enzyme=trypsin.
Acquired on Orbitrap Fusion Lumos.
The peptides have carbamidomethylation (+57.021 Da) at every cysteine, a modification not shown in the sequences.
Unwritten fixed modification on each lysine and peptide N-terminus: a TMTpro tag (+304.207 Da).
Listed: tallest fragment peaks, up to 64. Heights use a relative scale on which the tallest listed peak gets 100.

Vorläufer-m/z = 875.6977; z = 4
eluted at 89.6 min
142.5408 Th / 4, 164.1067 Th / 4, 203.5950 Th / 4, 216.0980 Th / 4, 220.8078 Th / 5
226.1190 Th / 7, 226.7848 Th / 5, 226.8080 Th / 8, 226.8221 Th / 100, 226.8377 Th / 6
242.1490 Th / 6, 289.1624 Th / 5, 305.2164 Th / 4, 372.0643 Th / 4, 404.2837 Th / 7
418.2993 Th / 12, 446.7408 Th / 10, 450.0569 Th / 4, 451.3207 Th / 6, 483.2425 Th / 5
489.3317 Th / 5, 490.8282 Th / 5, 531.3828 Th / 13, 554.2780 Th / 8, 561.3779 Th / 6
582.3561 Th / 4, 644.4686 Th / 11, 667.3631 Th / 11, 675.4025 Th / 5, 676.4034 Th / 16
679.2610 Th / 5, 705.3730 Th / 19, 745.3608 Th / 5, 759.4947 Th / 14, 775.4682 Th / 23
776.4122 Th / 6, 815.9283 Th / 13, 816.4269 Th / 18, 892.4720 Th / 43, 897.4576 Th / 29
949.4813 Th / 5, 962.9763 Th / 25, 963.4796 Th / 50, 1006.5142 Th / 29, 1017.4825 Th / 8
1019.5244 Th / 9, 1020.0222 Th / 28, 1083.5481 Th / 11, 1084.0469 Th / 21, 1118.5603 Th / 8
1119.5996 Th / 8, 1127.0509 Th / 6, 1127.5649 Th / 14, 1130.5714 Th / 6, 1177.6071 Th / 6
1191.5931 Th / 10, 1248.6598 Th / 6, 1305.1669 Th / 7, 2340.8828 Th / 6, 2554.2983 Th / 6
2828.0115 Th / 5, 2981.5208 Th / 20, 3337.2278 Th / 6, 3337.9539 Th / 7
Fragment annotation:
242.1490	int. LAG
289.1624	y3
305.2164	tag ion
404.2837	b1
446.7408	y9(2+)
483.2425	y5
554.2780	y6
667.3631	y7
705.3730	b4
776.4122	b5
815.9283	b12(2+)
816.4269	b12(2+) isotope
892.4720	y9
897.4576	b13(2+)
962.9763	b14(2+)
963.4796	b14(2+) isotope
1006.5142	y10
1019.5244	b15(2+)
1083.5481	b16(2+)
1084.0469	b16(2+) isotope
1118.5603	b17-NH3(2+)
1119.5996	y11
1127.0509	b17(2+)
1127.5649	y20(2+)
1305.1669	y23-H2O(2+)
Putative peptide: VADDAPLMERVEYMLQSQINPQLAGHGGR (confidence 0.99)
Modified residues: only the fixed ones | Formula: C144[13C]7H244N42[15N]2O47S2 | Monoisotopic mass: 3498.7672 Da | Intensity explained: 48% | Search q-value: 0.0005 | Order not fixed by the main ion series: A2-D4, P6-E9, R10-E12, P21-Q22, G25-H26, G27-R29